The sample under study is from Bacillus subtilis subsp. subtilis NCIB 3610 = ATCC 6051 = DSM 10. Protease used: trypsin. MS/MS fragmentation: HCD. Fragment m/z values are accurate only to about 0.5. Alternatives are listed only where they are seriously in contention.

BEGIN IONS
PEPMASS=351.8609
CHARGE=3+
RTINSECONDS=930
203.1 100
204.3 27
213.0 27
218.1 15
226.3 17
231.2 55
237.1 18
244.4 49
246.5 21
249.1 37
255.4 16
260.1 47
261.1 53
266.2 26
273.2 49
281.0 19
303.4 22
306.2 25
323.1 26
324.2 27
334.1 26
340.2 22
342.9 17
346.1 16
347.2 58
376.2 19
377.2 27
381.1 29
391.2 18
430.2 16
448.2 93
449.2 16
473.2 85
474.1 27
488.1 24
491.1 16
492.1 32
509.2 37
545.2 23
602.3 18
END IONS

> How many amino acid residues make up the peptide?
10 residues in total.

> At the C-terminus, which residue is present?
Lysine, written K.

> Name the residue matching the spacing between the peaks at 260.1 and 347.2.
A difference of 87.1 is observed; it matches serine (S), residue mass 87.0.

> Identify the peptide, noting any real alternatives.
1) KHGEGPTSLK (prob. 0.99)

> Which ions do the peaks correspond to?
249.1 b2-17
255.4 b5^2
260.1 y2
266.2 b2
273.2 y5^2
306.2 b3-17
323.1 b3
347.2 y3
430.2 y4-18
448.2 y4
449.2 y4 13C
509.2 b5
545.2 y5
602.3 y6